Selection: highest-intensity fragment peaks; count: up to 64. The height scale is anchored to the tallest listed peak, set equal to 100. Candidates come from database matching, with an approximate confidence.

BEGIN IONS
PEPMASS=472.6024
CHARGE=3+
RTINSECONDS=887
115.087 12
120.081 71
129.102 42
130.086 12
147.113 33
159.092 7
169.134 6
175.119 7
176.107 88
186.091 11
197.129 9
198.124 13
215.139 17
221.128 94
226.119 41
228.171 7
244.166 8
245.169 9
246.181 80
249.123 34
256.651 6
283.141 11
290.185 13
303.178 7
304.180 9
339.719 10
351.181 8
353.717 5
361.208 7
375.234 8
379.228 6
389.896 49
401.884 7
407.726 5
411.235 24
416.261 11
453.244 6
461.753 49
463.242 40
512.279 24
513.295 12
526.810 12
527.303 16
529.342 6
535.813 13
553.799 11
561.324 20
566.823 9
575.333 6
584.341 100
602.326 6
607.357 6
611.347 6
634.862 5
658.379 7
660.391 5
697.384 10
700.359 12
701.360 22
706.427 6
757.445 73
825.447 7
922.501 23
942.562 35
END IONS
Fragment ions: 147.113 is y1, 246.181 is y2, 361.208 is y3, 561.324 is y5, 660.391 is y6, 757.445 is y7, 379.228 is y7(2+), 942.562 is y9, 535.813 is y10(2+), 584.341 is y11(2+), 389.896 is y11(3+), 634.862 is y12(2+), 249.123 is b2, 129.102 is y1-18, 130.086 is y1-17, 228.171 is y2-18, 526.810 is y10-18(2+), 527.303 is y10-17(2+), 575.333 is y11-18(2+), 221.128 is a2, 169.134 is internal PV-28, 197.129 is internal PV, 198.124 is internal PQ-28, 226.119 is internal PQ, 283.141 is internal PQG, 411.235 is internal PQGK, 607.357 is internal PQGKPV, 120.081 is immonium F
Plausible peptides: {"FTPQGKPVVTDVK": "99%"}
PTMs: none
Error: +2.4 ppm
Explained intensity: 62%
Backbone bonds with an ion: 10 of 12
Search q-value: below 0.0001
Protein's organism: Akkermansia muciniphila
Neutral mass: 1414.785 Da
Order not fixed by the main ion series: G5-K6, V9-T10

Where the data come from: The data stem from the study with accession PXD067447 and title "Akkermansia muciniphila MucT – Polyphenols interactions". Derived from Akkermansia muciniphila ATCC BAA-835. The sample: strain: MucT (ATCC BAA-835); material: cells; medium: basal medium; treatment: vehicle control; time: 12 h. Peptides were generated by digestion with trypsin. Acquisition details: instrument Orbitrap Exploris 480, fragmentation HCD.